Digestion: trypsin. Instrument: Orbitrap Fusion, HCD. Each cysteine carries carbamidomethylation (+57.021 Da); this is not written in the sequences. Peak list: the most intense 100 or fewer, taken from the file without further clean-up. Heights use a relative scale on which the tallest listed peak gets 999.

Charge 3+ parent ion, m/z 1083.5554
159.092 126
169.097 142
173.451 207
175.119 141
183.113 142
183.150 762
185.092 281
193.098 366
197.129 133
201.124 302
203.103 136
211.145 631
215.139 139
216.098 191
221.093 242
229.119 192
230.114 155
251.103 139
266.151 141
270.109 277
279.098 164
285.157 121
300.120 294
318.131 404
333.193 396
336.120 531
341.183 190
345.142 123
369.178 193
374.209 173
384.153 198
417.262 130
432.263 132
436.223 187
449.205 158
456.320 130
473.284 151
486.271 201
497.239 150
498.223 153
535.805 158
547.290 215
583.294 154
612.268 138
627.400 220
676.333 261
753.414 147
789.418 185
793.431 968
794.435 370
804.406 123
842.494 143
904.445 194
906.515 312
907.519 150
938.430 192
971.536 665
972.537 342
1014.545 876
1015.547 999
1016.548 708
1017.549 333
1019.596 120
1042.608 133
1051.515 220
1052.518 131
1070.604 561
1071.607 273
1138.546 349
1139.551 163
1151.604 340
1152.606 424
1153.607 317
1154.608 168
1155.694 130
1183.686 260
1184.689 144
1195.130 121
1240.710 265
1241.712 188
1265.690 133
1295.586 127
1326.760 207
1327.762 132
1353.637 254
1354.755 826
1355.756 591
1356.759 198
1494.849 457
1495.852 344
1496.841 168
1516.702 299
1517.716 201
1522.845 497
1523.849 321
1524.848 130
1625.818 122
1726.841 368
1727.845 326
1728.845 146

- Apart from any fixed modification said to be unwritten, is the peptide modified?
  Modifications to report: none.

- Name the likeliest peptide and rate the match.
    FRIPISQEVLGNPAPIYSQSFDIEDVWK 0.99

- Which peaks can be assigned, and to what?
  159.092 -> immonium W | 266.151 -> int PAP | 285.157 -> int LGN | 333.193 -> y2+ | 345.142 -> int SQE | 374.209 -> int PIY | 417.262 -> b3+ | 432.263 -> y3+ | 486.271 -> b8++ | 535.805 -> b9++ | 547.290 -> y4+ | 627.400 -> b5+ | 676.333 -> y5+ | 753.414 -> b14-NH3++ | 789.418 -> y6+ | 842.494 -> b7+ | 904.445 -> y7+ | 971.536 -> b8+ | 972.537 -> b8+ M+1 | 1042.608 -> a9+ | 1051.515 -> y8+ | 1052.518 -> y8+ M+1 | 1070.604 -> b9+ | 1071.607 -> b9+ M+1 | 1138.546 -> y9+ | 1139.551 -> y9+ M+1 | 1155.694 -> a10+ | 1183.686 -> b10+ | 1184.689 -> b10+ M+1 | 1240.710 -> b11+ | 1241.712 -> b11+ M+1 | 1326.760 -> a12+ | 1327.762 -> a12+ M+1 | 1353.637 -> y11+ | 1354.755 -> b12+ | 1355.756 -> b12+ M+1 | 1356.759 -> b12+ M+2 | 1494.849 -> a14+ | 1495.852 -> a14+ M+1 | 1516.702 -> y12+ | 1517.716 -> y12+ M+1 | 1522.845 -> b14+ | 1523.849 -> b14+ M+1 | 1524.848 -> b14+ M+2 | 1726.841 -> y14+ | 1727.845 -> y14+ M+1 | 1728.845 -> y14+ M+2

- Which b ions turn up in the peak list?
  b3, b5, b7, b8, b9, b10, b11, b12 and b14.

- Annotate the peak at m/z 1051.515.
  m/z 1051.515, ion y8+, the last 8 residues (FDIEDVWK), charge 1+.

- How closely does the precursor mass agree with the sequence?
  A theoretical m/z of 1083.5591 puts the error at -3.4 ppm.